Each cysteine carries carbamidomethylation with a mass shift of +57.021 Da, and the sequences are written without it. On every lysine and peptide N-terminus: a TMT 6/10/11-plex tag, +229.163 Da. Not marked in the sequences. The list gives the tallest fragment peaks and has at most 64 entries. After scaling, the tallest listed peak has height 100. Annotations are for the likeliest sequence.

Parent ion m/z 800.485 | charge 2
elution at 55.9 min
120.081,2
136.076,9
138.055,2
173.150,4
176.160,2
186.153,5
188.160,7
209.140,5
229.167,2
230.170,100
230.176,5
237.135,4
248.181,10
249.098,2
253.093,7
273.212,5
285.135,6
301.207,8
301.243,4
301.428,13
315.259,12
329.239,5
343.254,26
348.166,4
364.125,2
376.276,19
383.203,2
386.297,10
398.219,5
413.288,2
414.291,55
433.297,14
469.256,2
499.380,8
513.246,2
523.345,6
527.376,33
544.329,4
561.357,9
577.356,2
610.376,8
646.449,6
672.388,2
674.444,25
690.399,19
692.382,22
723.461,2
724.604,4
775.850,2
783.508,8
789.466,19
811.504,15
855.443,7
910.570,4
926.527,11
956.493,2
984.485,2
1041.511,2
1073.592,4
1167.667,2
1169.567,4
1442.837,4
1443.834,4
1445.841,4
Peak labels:
120.081: imm(F)
209.140: int. HV-28
230.170: cleaved tag
237.135: int. HV
285.135: int. FH
315.259: a1
343.254: b1
376.276: y1
386.297: a2
398.219: int. LFH
414.291: b2
433.297: y2
469.256: int. ALFH
499.380: a3
513.246: int. FHVE
527.376: b3
544.329: y3-17
561.357: y3
646.449: a4
672.388: y4-18
674.444: b4
690.399: y4
783.508: a5
789.466: y5
811.504: b5
910.570: b6
926.527: y6
1073.592: y7
1167.667: b8
Ranked matches: {"LALFHVEQGK": 0.99}
Mods: only the fixed ones
Share of listed intensity explained: 71%
Bond coverage: 9 of 9
From protein: Isoaspartyl peptidase/L-asparaginase (Asrgl1, Q8C0M9)
Protein's organism: Mus musculus
Observed mass: 1598.955 Da
Likely co-fragmented peptide: ALYDYEGQEHDELSFK/3 at m/z 801.40, with y2 523.345, b3 577.356, y3 610.376, b4 692.382, y4 723.461, b5 855.443, b6 984.485, b7 1041.511, b8 1169.567

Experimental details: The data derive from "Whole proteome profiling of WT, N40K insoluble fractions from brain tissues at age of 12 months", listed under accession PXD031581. In terms of species, the sample is from Mus musculus. Sample details: run type: fraction series; material: hippocampus; time: 12 months of age; extract: RIPA-insoluble fraction (8 M urea, 2% SDS); tmt mix: wild type and N40K transgenic; fraction: 36. The digestion used trypsin. Instrument: Q Exactive HF (fragmentation by HCD).